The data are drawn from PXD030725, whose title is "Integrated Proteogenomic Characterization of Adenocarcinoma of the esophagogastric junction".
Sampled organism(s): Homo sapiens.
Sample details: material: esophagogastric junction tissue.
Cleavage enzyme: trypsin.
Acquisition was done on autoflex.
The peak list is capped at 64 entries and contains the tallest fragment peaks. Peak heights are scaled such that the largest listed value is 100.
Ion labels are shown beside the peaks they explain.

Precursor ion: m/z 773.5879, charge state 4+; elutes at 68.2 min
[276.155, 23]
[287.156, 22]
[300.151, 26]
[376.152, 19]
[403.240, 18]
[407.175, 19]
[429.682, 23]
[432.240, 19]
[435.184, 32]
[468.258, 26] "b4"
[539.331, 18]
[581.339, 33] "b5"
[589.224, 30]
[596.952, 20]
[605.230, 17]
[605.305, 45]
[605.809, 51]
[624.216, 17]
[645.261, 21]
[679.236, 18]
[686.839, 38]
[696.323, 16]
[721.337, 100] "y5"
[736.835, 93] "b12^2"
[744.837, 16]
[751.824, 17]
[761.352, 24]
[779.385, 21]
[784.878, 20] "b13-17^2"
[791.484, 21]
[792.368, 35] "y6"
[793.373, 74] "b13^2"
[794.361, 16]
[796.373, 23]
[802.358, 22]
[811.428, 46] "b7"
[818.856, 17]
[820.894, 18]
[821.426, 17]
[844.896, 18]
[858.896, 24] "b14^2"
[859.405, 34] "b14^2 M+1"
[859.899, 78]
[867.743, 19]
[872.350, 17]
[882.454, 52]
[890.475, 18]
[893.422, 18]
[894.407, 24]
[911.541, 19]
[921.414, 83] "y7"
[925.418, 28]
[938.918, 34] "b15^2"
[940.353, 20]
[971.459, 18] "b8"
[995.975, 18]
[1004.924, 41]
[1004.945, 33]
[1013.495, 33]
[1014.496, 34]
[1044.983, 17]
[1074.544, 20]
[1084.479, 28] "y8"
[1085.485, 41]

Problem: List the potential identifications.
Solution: RVPDITEC(cam)KEEDIMC(cam)MYEAEMQWK [secure, 99%]

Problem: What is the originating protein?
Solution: NADH dehydrogenase [ubiquinone] 1 beta subcomplex subunit 10 (NDUFB10, O96000), residues 64 to 87.